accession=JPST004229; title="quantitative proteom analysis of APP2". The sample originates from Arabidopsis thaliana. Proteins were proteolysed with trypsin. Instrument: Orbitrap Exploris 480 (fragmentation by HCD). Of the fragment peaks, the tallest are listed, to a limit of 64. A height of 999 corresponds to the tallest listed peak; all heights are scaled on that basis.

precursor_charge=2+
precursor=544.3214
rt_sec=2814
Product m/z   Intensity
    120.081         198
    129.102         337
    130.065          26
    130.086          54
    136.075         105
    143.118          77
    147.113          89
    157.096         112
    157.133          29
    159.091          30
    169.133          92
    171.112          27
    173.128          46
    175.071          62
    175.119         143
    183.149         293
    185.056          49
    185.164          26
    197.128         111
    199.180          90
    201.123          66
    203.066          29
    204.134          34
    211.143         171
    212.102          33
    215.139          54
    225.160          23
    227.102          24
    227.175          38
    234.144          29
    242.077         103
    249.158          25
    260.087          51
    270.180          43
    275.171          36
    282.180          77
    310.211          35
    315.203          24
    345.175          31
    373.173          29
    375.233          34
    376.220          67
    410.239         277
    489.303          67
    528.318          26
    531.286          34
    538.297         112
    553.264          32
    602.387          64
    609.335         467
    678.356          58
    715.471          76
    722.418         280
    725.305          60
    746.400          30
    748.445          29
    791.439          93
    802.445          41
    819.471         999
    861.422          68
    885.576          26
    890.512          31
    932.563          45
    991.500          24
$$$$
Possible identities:
1. DSGLLILTAGK (confidence 0.90)
Modified residues: none
Chemical formula: C48H86N12O16
Theoretical neutral mass: 1086.6285 Da
Precursor error: -0.2 ppm
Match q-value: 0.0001
Neutral mass: 1086.628 Da
Stretches of unproven order: D1-S2
Assigned peaks:
mz,ion
129.102,y1-H2O
242.077,b3-H2O
147.113,y1
715.471,y7
489.303,y5
376.220,y4
602.387,y6
175.071,a2
130.086,y1-NH3
260.087,b3
185.056,b2-H2O
275.171,y3
204.134,y2
345.175,a4
203.066,b2
373.173,b4
885.576,y9
Probably mixed in: GVIPLAYSIR (2+), giving b2 157.096, y1 175.119, b3 270.180, y3 375.233, y4 538.297, y5 609.335, y6 722.418, y7 819.471